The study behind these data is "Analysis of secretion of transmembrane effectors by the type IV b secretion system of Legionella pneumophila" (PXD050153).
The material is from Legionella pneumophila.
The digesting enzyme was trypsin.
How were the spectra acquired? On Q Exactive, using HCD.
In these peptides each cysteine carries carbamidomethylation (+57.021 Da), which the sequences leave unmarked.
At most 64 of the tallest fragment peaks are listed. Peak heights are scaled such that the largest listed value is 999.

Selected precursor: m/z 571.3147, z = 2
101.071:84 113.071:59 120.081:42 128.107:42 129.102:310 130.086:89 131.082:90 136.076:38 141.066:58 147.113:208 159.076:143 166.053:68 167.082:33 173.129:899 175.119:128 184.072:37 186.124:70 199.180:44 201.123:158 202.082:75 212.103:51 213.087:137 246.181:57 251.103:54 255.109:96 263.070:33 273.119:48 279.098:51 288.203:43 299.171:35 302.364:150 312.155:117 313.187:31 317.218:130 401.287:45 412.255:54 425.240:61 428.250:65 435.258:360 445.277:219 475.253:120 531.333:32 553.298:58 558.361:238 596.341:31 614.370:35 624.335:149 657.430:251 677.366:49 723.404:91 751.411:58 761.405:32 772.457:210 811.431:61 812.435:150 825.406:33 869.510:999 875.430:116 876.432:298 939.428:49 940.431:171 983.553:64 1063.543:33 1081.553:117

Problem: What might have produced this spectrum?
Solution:
#1 ASNPDVIQAVK (prob. 99%)

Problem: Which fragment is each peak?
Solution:
y(8): 869.510
y(8)++: 435.258
y(1)-H2O: 129.102
y(6): 657.430
y(5): 558.361
y(4): 445.277
y(7): 772.457
y(1): 147.113
int. PDVIQA: 624.335
b(2): 159.076
int. PD: 213.087
y(3): 317.218
int. PDV: 312.155
b(3)-H2O: 255.109
a(2): 131.082
y(1)-NH3: 130.086
imm. Q: 101.071
int. SN: 202.082
y(4)-NH3: 428.250
y(9): 983.553
int. PDVI: 425.240
int. PDVIQ: 553.298
b(2)-H2O: 141.066
y(2): 246.181
int. VIQA: 412.255
int. NP: 212.103
b(3): 273.119
int. SN-H2O: 184.072
int. QAV: 299.171
b(8): 825.406
int. IQA: 313.187

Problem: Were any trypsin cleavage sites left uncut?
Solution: It has none.

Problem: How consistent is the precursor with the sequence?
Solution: From the calculated m/z, 571.3142, an error of +0.8 ppm follows.

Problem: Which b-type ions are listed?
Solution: b2, b3 and b8.

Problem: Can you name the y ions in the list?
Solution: y1, y2, y3, y4, y5, y6, y7, y8 and y9.